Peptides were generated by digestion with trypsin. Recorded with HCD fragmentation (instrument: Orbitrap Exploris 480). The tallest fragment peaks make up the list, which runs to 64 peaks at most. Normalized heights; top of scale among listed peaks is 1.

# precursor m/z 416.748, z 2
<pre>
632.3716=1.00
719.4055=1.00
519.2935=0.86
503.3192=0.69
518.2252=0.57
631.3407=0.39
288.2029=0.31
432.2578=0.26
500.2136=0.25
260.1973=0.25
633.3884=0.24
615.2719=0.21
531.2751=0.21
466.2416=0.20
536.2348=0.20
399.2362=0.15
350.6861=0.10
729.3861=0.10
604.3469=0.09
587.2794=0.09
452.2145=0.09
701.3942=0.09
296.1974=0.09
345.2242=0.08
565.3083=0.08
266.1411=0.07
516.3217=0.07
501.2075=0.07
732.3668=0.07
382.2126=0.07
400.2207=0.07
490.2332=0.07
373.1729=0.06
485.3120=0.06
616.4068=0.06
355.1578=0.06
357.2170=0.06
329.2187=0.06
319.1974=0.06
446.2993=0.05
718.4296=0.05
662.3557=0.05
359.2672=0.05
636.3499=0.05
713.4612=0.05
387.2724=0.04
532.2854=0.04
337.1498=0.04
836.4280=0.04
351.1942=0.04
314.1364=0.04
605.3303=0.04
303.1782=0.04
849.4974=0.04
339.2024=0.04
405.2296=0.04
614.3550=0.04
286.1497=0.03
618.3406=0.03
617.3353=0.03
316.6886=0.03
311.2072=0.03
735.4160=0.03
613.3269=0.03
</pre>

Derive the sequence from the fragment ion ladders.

The precursor ion (m/z 416.748, charge 2+) has a neutral mass of 831.481 Da.

y series, C-terminal end first, starting from the mass of water plus a proton (19.018):
y2 288.2029: +269.1851 = a gap consistent with L/I + R
y3 345.2242: +57.0213 = G
y4 432.2578: +87.0336 = S
y5 519.2935: +87.0357 = S
y6 632.3716: +113.0781 = L/I
y7 719.4055: +87.0339 = S
Beyond the last y ion, up to the whole peptide (MH+): 113.08 = L/I

That gives LSLSSG(269.1851 Da); these steps do not settle the rest. Any L could be I.

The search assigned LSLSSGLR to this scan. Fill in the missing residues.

269.1851 Da is LR, whose residues add up to 269.185.
Peptide mass: 831.481 Da (calculated).

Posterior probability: 0.99
Assignments: 288.20 is y_2, 296.20 is b_3-H2O, 316.69 is y_6(2+), 345.22 is y_3, 432.26 is y_4, 519.29 is y_5, 614.36 is y_6-H2O, 632.37 is y_6, 701.39 is y_7-H2O, 719.41 is y_7